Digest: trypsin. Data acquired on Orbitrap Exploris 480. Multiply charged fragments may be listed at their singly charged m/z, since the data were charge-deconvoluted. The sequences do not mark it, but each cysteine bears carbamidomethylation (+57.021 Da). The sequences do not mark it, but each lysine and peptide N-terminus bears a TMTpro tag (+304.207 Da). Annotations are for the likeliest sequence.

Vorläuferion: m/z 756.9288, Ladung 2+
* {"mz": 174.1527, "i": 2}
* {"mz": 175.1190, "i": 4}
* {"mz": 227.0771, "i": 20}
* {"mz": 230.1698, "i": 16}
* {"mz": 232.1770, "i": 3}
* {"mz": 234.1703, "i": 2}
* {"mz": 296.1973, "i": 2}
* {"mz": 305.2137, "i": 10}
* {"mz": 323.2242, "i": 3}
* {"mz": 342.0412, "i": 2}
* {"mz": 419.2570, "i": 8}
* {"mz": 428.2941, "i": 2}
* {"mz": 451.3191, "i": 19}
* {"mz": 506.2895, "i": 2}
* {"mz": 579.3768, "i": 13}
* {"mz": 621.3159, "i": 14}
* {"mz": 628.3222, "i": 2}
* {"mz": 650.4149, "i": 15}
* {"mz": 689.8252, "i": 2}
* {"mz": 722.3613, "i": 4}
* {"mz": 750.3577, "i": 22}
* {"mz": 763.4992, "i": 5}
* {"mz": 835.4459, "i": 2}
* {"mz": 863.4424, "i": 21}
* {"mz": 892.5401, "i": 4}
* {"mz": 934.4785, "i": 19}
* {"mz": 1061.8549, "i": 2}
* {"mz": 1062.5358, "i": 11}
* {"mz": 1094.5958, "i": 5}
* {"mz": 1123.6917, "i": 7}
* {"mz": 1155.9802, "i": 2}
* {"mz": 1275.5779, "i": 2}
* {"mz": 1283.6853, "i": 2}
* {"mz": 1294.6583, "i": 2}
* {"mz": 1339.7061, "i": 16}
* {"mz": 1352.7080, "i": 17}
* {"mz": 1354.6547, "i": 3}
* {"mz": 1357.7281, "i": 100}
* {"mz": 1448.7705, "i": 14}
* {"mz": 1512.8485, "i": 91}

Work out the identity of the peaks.
y1 +K at 451.32, y2 +Q at 579.38, y3 +A at 650.41, y4 +L at 763.50, y5 +E at 892.54, y7 +SD at 1094.60, b1 +N at 419.26, b2 +S at 506.29, b3 +D at 621.32, b4 +E at 750.36, b5 +L at 863.44, b6 +A at 934.48, b7 +Q at 1062.54, a4 at 722.36, a5 at 835.45, precursor at 1512.85, tag ion at 305.21

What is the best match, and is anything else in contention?
NSDELAQK
Estimated confidence: confident